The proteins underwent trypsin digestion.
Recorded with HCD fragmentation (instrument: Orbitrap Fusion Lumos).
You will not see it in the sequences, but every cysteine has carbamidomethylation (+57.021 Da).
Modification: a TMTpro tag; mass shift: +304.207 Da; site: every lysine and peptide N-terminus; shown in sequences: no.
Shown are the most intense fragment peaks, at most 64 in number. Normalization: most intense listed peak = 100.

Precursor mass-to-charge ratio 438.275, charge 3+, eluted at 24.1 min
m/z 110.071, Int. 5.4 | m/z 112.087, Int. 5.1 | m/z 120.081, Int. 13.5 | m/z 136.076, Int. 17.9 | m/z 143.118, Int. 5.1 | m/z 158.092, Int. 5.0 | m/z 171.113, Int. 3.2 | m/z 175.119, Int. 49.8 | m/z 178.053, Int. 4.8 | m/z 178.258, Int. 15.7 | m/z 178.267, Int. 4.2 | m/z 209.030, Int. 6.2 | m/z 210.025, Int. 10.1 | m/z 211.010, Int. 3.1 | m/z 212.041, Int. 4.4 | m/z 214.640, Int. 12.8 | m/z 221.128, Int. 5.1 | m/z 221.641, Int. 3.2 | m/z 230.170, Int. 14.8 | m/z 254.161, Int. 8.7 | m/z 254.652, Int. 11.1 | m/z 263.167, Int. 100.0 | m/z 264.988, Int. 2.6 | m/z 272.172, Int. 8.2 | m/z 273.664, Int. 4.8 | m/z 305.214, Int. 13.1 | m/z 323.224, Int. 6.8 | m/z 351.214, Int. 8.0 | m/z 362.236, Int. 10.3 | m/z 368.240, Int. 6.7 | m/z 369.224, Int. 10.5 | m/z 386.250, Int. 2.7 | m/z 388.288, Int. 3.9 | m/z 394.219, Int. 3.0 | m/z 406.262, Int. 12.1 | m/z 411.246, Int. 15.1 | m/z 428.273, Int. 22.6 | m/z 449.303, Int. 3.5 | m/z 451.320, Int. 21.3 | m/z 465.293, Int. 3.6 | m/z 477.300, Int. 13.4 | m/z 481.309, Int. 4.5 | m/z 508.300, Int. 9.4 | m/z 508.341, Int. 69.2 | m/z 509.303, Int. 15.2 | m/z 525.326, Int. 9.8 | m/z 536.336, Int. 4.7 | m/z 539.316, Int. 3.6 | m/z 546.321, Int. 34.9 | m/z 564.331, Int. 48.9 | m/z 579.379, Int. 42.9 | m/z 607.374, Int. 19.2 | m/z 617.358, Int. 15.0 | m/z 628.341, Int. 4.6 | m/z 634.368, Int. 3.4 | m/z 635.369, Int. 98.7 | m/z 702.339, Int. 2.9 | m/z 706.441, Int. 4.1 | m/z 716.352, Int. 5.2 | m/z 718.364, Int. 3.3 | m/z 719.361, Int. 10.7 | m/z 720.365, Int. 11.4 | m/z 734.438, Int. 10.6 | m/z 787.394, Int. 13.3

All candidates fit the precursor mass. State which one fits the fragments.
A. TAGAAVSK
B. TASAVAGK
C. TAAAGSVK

Selected: B, TASAVAGK.

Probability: 99%
Annotated peaks:
m/z 635.369: b(4)
m/z 508.341: y(2)
m/z 564.331: b(3)
m/z 579.379: y(3)
m/z 546.321: b(3)-H2O
m/z 451.320: y(1)
m/z 607.374: a(4)
m/z 617.358: b(4)-H2O
m/z 477.300: b(2)
m/z 305.214: tag ion
m/z 406.262: b(1)
m/z 734.438: b(5)
m/z 143.118: internal AV-CO
m/z 536.336: a(3)
m/z 706.441: a(5)
m/z 449.303: a(2)
m/z 171.113: internal AV